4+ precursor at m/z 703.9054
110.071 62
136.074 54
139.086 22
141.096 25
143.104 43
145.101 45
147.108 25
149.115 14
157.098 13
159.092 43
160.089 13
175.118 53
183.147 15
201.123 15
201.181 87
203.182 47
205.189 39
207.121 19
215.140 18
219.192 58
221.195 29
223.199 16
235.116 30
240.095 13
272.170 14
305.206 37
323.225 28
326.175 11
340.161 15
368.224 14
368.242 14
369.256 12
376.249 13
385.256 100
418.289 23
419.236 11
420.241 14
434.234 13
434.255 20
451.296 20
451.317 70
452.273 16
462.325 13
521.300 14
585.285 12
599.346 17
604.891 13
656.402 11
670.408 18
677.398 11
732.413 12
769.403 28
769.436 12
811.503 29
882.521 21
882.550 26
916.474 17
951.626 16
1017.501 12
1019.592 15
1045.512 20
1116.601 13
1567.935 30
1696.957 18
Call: [iTRAQ8plex]-K[iTRAQ8plex]TLISGMIDEPHAIVVDPLR
Estimated confidence: very high, 99%
Mods: an iTRAQ 8-plex tag on the N-terminus and an iTRAQ 8-plex tag on K1; Chemical formula: C112[13C]14H214N32[15N]2O35S; Precursor mass error: -7.7 ppm; Share of listed intensity explained: 27%; Bonds covered: 12 of 19; Protein: EGF-like domain-containing protein (LRP1, A0ABI7YCZ1); Precursor neutral mass: 2811.592 Da
Marked peaks: y1 (175.118) | y3 (385.256) | y5 (599.346) | y7 (811.503) | y8 (882.550) | y9 (1019.592) | b1^2+ (369.256) | b3 (951.626) | b6^2+ (604.891) | b7^2+ (670.408) | b9 (1567.935) | b10 (1696.957) | y3-NH3 (368.224) | PHAI internal (419.236) | imm(H) (110.071)

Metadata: This sample is of Felis catus origin. The sample: time: 7 days post-infection. Cleaved with trypsin. Which instrument? TripleTOF 5600.